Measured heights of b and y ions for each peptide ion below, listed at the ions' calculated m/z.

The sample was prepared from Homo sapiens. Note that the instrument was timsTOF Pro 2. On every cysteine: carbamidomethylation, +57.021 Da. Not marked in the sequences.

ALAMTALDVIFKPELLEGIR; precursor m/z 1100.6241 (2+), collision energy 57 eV
672.375 96 b7
787.402 52 b8
829.478 100 y7
886.470 68 b9
926.531 74 y8
1054.625 73 y9
1201.694 77 y10
1314.778 65 y11
1413.846 97 y12

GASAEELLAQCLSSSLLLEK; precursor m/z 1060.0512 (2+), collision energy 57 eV
389.239 75 y3
502.324 65 y4
545.220 100 b6
658.304 54 b7
702.440 42 y6
789.472 67 y7
842.425 50 b9
876.504 62 y8
1348.714 22 y12
1461.798 34 y13

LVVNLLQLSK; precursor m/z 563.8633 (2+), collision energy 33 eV
347.229 69 y3
475.287 42 y4
539.355 22 b5
588.372 63 y5
701.456 42 y6
780.498 55 b7
815.499 100 y7
914.567 97 y8
1013.635 14 y9

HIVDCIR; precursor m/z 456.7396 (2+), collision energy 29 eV
350.219 24 b3
448.234 75 y3
563.261 39 y4
625.276 56 b5
662.329 43 y5
738.360 41 b6
775.413 100 y6

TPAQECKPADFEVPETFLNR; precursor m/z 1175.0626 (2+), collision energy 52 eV
527.246 78 b5
815.372 69 b7
876.457 69 y7
1098.488 47 b10
1104.568 100 y9
1473.668 56 b13

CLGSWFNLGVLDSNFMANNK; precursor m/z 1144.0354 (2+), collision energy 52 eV
261.156 19 y2
331.143 35 b3
375.199 100 y3
418.175 64 b4
446.236 90 y4
604.255 63 b5
751.323 38 b6
925.420 82 y8
978.450 21 b8
1040.447 62 y9
1134.540 42 b10
1153.531 45 y10
1252.599 47 y11
1309.620 26 y12

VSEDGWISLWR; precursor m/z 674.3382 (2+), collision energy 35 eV
431.177 40 b4
474.282 36 y3
561.314 100 y4
674.398 41 y5
787.362 74 b7
860.478 44 y6
917.499 50 y7
1032.526 46 y8
1161.569 48 y9
1248.601 22 y10

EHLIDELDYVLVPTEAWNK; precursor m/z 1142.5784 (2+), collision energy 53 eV
518.272 47 y4
608.304 59 b5
845.415 47 y7
944.484 100 y8
1128.521 52 b9